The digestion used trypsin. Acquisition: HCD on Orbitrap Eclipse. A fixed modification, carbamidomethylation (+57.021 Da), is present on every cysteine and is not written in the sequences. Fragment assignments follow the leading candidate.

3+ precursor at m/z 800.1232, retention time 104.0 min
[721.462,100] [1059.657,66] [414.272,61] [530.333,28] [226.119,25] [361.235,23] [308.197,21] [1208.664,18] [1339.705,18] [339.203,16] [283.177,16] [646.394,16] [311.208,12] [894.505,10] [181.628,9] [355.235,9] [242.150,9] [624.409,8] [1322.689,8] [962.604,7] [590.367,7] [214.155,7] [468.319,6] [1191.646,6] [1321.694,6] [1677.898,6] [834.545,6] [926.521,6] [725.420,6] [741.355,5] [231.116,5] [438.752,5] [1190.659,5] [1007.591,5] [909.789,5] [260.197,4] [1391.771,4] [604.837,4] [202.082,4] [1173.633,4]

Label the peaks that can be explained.
202.082,SGG internal
214.155,a2
226.119,PGA internal
242.150,b2
260.197,y2
283.177,PGK internal
308.197,LPP internal
339.203,PGAL internal
355.235,b3
361.235,y7^2
414.272,y4
468.319,b4
530.333,y11^2
590.367,PPLPGK internal
624.409,y6
721.462,y7
834.545,y8
894.505,b9
962.604,y10
1007.591,b10
1059.657,y11
1190.659,b13-H2O
1191.646,b13-NH3
1208.664,b13
1321.694,b14-H2O
1322.689,b14-NH3
1339.705,b14
1391.771,y15
1677.898,b18

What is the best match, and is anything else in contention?
QILLGPNTGLSGGMPGALPPLPGKI (very high, 99%)

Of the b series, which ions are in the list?
b2, b3, b4, b9, b10, b13, b14 and b18.

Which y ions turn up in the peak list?
y2, y4, y6, y7, y8, y10, y11 and y15.

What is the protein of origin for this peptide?
Mitochondrial import receptor subunit TOM22 homolog (Tomm22, A0A3L7I2K8), residues 118 to 142.

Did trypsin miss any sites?
1 left uncut: after K24.